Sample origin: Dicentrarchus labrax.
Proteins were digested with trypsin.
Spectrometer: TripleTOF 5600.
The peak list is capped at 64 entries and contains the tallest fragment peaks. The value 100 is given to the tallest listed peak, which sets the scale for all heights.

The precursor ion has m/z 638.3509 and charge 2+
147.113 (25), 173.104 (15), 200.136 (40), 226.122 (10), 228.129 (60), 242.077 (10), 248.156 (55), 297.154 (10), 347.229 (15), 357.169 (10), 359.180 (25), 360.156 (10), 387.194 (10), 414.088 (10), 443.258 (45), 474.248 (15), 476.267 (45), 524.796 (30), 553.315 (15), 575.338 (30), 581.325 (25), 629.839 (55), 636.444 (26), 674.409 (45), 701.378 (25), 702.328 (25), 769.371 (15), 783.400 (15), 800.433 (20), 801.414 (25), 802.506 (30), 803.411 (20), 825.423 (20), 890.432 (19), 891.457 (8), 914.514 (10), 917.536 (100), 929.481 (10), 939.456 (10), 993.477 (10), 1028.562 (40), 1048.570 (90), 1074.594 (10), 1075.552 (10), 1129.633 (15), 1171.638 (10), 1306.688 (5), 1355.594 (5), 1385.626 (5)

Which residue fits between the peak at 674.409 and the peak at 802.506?
gap=128.097; residue=lysine (K); residue mass=128.095

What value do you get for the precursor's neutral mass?
Result 1274.687 Da; calc: (m/z − 1.00728) × 2.

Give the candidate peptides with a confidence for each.
NLMDKVVEVTK (prob. 99%)

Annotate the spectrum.
147.11 = y1+; 200.14 = a2+; 248.16 = y2+; 347.23 = y3+; 359.18 = b3+; 476.27 = y4+; 524.80 = y9++; 575.34 = y5+; 581.33 = y10++; 629.84 = precursor-NH3++; 674.41 = y6+; 701.38 = b6+; 783.40 = b7-NH3+; 800.43 = b7+; 802.51 = y7+; 917.54 = y8+; 929.48 = b8+; 1028.56 = b9+; 1048.57 = y9+

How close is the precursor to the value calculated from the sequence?
By calculation the m/z is 638.3525, which means an error of -2.5 ppm.